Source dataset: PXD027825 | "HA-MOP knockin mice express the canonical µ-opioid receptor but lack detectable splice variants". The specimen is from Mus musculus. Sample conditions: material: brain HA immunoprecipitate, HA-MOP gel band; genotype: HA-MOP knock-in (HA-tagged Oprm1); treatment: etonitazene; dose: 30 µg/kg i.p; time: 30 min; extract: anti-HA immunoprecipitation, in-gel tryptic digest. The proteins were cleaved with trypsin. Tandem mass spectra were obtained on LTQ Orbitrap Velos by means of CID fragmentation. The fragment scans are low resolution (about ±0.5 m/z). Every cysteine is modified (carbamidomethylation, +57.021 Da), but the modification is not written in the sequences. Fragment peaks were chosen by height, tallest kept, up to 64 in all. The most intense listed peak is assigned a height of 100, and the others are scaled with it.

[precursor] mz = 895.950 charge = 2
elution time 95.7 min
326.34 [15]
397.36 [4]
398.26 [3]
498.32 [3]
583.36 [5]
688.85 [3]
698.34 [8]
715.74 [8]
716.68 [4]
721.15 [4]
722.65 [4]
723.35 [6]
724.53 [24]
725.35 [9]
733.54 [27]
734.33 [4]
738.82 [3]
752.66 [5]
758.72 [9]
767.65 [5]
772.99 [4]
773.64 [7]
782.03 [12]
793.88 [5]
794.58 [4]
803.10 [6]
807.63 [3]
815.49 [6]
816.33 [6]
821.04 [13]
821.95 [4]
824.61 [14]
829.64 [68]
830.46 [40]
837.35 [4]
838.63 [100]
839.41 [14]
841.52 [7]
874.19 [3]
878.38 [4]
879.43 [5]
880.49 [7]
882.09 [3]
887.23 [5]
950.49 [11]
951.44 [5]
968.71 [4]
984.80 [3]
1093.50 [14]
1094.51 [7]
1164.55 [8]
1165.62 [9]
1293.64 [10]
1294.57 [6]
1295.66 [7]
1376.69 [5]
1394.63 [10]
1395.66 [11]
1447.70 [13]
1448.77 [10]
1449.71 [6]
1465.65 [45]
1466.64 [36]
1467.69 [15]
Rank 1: TNHQLENLE[Methyl]AETAPLP
Conf.: 90%
PTMs: methylation on E9
Chemical formula: C77H123N21O28
Theoretical neutral mass: 1789.8846 Da
Bonds covered: 10 of 15
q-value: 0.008
From protein: Mu-type opioid receptor (Oprm1, P42866)
Species: Mus musculus
Neutral mass: 1789.885 Da
Peak assignments:
326.34 [15] y3
397.36 [4] y4
398.26 [3] ?
498.32 [3] y5
583.36 [5] ?
688.85 [3] ?
698.34 [8] y7
715.74 [8] ?
716.68 [4] ?
721.15 [4] ?
722.65 [4] ?
723.35 [6] b6
724.53 [24] ?
725.35 [9] ?
733.54 [27] b13^2
734.33 [4] ?
738.82 [3] ?
752.66 [5] ?
758.72 [9] ?
767.65 [5] ?
772.99 [4] ?
773.64 [7] ?
782.03 [12] b14^2
793.88 [5] ?
794.58 [4] ?
803.10 [6] ?
807.63 [3] ?
815.49 [6] ?
816.33 [6] ?
821.04 [13] ?
821.95 [4] ?
824.61 [14] ?
829.64 [68] b15-H2O^2
830.46 [40] ?
837.35 [4] b7
838.63 [100] b15^2
839.41 [14] ?
841.52 [7] y8
874.19 [3] ?
878.38 [4] ?
879.43 [5] ?
880.49 [7] ?
882.09 [3] ?
887.23 [5] ?
950.49 [11] b8
951.44 [5] b8+i
968.71 [4] ?
984.80 [3] ?
1093.50 [14] b9
1094.51 [7] b9+i
1164.55 [8] b10
1165.62 [9] ?
1293.64 [10] b11
1294.57 [6] b11+i
1295.66 [7] ?
1376.69 [5] b12-H2O
1394.63 [10] b12
1395.66 [11] ?
1447.70 [13] b13-H2O
1448.77 [10] b13-H2O+i
1449.71 [6] ?
1465.65 [45] b13
1466.64 [36] b13+i
1467.69 [15] ?